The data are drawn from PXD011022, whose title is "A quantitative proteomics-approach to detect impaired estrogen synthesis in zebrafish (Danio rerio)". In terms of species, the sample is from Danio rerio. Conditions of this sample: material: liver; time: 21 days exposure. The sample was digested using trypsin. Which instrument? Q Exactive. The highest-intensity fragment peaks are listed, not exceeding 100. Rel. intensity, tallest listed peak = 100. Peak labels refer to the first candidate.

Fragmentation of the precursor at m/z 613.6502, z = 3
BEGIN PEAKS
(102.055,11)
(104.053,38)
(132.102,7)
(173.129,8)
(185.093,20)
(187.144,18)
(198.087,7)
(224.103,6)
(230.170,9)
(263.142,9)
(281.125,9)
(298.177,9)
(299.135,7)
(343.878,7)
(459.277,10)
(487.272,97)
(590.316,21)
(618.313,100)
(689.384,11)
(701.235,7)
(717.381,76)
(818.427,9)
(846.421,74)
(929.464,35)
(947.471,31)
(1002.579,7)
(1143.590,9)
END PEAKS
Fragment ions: 132.102 (y1 +I) | 263.142 (y2 +M) | 487.272 (b3 +[TMT6plex]-AGE) | 618.313 (b4 +M) | 717.381 (b5 +V) | 846.421 (b6 +E) | 947.471 (b7 +T) | 929.464 (b7-H2O) | 1143.590 (b9-H2O) | 459.277 (a3) | 590.316 (a4) | 689.384 (a5) | 818.427 (a6) | 102.055 (E immonium) | 104.053 (M immonium) | 230.170 (tag ion)
Best candidate: [TMT6plex]-AGEMVETLTVGGTTMI (confidence 90%)
Mods: a TMT 6/10/11-plex tag on the N-terminus
Elemental formula: C75[13C]4H136N17[15N]O27S2
Monoisotopic mass: 1837.9368 Da
Taxon: Danio rerio
Observed mass: 1837.929 Da